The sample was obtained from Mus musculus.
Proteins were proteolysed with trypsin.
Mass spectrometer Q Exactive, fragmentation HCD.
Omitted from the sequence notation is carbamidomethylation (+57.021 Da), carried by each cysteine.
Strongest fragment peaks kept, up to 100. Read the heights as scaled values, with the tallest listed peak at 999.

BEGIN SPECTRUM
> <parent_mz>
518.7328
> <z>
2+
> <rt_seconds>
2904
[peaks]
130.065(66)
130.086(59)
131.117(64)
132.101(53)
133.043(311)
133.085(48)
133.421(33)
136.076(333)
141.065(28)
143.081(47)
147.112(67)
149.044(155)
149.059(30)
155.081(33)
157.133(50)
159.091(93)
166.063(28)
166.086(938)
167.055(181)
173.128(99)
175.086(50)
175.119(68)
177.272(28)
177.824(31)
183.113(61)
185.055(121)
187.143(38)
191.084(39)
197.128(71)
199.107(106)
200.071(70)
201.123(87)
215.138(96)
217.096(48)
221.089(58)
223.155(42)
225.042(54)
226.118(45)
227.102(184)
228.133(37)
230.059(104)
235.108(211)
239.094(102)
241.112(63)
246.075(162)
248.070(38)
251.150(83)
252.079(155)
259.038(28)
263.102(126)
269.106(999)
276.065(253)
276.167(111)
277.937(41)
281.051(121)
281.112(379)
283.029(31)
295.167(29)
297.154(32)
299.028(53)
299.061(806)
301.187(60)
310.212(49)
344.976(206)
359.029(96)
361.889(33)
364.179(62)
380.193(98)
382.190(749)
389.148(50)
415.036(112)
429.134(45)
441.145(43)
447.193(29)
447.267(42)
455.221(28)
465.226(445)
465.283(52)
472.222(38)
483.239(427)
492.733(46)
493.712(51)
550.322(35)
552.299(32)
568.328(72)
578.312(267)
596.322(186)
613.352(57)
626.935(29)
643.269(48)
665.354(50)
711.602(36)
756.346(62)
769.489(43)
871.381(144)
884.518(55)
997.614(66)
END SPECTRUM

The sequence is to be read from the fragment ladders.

Neutral mass 1035.451 Da (precursor m/z 518.7328, 2+).

Take water plus a proton (19.018) as the start and read the y series from the C-terminus:
y1 166.086: +147.068 = F
y2 281.112: +115.026 = D
y3 441.145: +160.033 = C(+57.02)
Taking the last y ion from MH+ leaves 595.31 = a gap of unknown composition

In the b series, reading runs from the N-terminus and begins at a proton (1.007):
b2 269.106: +268.099 = a mass that would fit H + M
b3 382.190: +113.084 = L/I
b4 483.239: +101.049 = T
b5 596.322: +113.083 = L/I
b6 756.346: +160.024 = C(+57.02)
b7 871.381: +115.035 = D
Subtracting water and the last b ion from MH+: 147.07 = F

The steps fix [268.099]LTLCDF, where a mass stands for residues that they leave open. L is written for L/I.

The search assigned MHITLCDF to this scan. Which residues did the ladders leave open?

MH accounts for the 268.099 gap (calc. 268.099).
Whole peptide: calculated 1035.452 Da, measured 1035.451.

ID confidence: 0.99
Identified fragments:
y1 166.086
y2 281.112
y3 441.145
b2 269.106
b3 382.190
b4 483.239
b5 596.322
b6 756.346
b7 871.381
y2-H2O 263.102
b3-H2O 364.179
b4-H2O 465.226
b5-H2O 578.312
a2 241.112
a5 568.328
internal IT-CO 187.143
internal IT-H2O 197.128
internal IT 215.138
internal HI-CO 223.155
internal CD-CO 248.070
internal HI 251.150
internal CD 276.065
internal LCD 389.148
internal HITL 465.283
immonium C(cam) 133.043